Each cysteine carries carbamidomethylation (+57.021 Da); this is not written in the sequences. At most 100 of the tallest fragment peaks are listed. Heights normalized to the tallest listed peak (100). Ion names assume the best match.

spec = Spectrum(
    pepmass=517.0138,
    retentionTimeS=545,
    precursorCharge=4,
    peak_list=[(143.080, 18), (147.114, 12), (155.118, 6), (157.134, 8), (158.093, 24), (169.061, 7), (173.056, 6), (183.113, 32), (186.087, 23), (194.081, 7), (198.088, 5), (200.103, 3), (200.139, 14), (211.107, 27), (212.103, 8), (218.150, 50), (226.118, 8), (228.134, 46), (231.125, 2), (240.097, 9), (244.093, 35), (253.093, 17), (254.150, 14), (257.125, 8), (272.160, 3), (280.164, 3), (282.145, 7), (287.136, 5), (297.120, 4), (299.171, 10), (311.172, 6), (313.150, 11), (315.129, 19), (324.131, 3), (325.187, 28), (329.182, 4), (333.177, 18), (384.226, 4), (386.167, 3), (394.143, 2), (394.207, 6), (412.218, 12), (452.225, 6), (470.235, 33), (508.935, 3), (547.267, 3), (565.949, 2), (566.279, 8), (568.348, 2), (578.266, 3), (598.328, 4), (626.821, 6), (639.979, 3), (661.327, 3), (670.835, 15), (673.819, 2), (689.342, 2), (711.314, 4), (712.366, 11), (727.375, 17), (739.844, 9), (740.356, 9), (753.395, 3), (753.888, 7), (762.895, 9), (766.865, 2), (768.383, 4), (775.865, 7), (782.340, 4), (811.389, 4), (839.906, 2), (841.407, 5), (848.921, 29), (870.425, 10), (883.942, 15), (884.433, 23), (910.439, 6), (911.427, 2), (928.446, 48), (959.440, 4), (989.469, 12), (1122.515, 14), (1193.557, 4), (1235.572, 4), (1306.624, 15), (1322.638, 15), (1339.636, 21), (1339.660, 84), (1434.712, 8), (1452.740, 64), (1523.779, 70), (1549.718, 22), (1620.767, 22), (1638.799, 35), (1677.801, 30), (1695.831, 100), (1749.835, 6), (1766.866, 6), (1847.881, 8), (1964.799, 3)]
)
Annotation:
143.080 → internal-AA
147.114 → y1
158.093 → internal-NA-CO
173.056 → internal-GD
186.087 → internal-NA
200.103 → internal-AAG
200.139 → a2
211.107 → b2-NH3
218.150 → y2
226.118 → internal-D[-18.0106]K
228.134 → b2
244.093 → internal-EN
253.093 → internal-HD
254.150 → internal-AIS-H2O
257.125 → internal-NAA
272.160 → internal-AIS
282.145 → b3-NH3
299.171 → b3
313.150 → internal-SD[-18.0106]K
315.129 → internal-AAGD
324.131 → internal-HDA
325.187 → internal-D[-18.0106]KV
333.177 → y3
412.218 → internal-SD[-18.0106]KV
452.225 → y4-H2O
470.235 → y4
565.949 → y16(3+)
598.328 → y5
626.821 → y11(2+)
661.327 → y12-H2O(2+)
712.366 → y6
753.395 → y14-H2O(2+)
753.888 → y14-NH3(2+)
811.389 → y15-NH3(2+)
839.906 → y16-NH3(2+)
841.407 → y7
883.942 → y17(2+)
911.427 → y8-NH3
928.446 → y8
1322.638 → y12-NH3
1339.660 → y12
1452.740 → y13
1523.779 → y14
1638.799 → y15
1677.801 → y16-H2O
1695.831 → y16
1749.835 → y17-NH3
1766.866 → y17
1847.881 → b18
What it could be:
1. LNAAGDAISD[-18.0106]KVSENKHDAK | 80%

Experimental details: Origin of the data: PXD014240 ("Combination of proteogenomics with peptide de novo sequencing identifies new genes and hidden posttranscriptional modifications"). Sampled organism(s): Sordaria macrospora. Conditions of this sample: strain: R19027 (wild type); genotype: wild type; genome: PRJNA391581; material: mycelium; time: 7 days; medium: BMM liquid medium; method: trypsin digestion, pH 8. Peptides were produced with trypsin as the protease.